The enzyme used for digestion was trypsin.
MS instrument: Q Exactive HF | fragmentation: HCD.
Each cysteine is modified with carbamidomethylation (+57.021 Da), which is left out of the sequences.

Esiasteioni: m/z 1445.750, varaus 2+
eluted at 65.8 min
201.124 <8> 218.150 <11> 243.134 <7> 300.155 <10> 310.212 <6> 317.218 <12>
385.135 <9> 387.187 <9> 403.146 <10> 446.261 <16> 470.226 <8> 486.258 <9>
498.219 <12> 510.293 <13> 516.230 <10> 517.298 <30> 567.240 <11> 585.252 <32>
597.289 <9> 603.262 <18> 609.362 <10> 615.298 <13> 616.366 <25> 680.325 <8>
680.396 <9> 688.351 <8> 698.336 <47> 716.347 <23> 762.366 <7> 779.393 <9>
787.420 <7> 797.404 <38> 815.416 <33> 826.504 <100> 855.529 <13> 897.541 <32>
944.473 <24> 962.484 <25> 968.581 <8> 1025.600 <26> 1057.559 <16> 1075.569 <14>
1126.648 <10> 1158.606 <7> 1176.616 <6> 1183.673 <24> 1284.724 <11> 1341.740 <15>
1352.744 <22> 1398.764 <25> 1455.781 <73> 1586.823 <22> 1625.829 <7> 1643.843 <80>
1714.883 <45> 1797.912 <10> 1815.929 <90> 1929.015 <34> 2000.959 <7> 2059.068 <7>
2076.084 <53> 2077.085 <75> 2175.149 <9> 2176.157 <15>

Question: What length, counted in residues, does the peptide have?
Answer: Number of residues: 31.

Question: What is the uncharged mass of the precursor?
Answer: 2889.485 Da, calculated as (m/z − 1.00728) × 2.

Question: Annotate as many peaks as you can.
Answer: y2 (218.15); y3 (317.22); y4 (446.26); y5 (517.30); y6 (616.37); y8 (826.50); y9 (897.54); y10 (968.58); y11 (1025.60); y12 (1126.65); y13 (1183.67); y14 (1284.72); y15 (1341.74); y16 (1398.76); y17 (1455.78); y18 (1586.82); y19 (1643.84); y20 (1714.88); y21 (1815.93); y22 (1929.02); y23 (2076.08); y24 (2175.15); b2 (201.12); b4 (387.19); b6 (603.26); b7 (716.35); b8 (815.42); b9 (962.48); b10 (1075.57); b11 (1176.62); y19-H2O (1625.83); y21-H2O (1797.91); y23-NH3 (2059.07); b5-H2O (470.23); b6-H2O (585.25); b7-H2O (698.34); b8-H2O (797.40); b9-H2O (944.47); b10-H2O (1057.56); b11-H2O (1158.61); a7 (688.35); a8 (787.42); internal LE (243.13); internal LEG (300.16); internal PIV (310.21); internal EGTD (403.15); internal PIVAE (510.29); internal PIVAEV (609.36); y23+i (2077.09); y24+i (2176.16)

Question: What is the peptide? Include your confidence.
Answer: {"SLEGTDLVFITAGMGGGTGTGAAPIVAEVAK": "secure"}

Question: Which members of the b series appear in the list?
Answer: b2, b4, b6, b7, b8, b9, b10 and b11.

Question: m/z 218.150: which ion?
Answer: m/z 218.150 is identified as y2, representing the last 2 residues (AK), charge 1+.

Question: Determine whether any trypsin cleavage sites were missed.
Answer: It has none.

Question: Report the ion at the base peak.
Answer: m/z 826.504, ion y8, the last 8 residues (PIVAEVAK), charge 1+.